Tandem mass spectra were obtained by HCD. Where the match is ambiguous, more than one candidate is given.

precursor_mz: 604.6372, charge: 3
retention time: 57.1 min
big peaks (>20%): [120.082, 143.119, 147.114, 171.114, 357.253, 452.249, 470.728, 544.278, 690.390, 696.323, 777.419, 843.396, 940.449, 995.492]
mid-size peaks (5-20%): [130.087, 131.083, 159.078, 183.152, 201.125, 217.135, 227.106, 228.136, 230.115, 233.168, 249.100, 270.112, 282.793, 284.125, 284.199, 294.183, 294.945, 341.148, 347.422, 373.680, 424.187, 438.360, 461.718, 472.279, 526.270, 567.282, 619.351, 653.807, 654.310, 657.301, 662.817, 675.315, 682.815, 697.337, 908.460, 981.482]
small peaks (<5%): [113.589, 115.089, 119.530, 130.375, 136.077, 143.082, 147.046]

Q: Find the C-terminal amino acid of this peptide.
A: K = lysine.

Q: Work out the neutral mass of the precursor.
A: M = (m/z − 1.00728) × 3 = 1810.890 Da.

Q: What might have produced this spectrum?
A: AVIFGPEGTPFEDGTFK (99%)

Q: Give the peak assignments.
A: y8 = 940.449, y8++ = 470.728, b2 = 171.114, a2 = 143.119, y7 = 843.396, y6 = 696.323, y1 = 147.114, Imm-F = 120.082, internal-GPE = 284.125, b3 = 284.199, y5 = 567.282, y13-NH3++ = 682.815, internal-GPEG = 341.148, y12-H2O++ 13C = 654.310, y12-H2O++ = 653.807, y12++ = 662.817, y2 = 294.183, internal-PE = 227.106, y1-NH3 = 130.087, y8-H2O++ = 461.718, internal-GT = 159.078, internal-GT-CO = 131.083

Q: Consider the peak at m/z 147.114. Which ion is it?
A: The m/z 147.114 peak is y1, meaning the last residue (K), charge 1+.

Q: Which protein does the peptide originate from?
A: Ubiquitin-conjugating enzyme E2 A (UBE2A, P49459), residues 38 to 54 (not unique: other genes encoding it, 1).

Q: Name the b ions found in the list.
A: b2 and b3.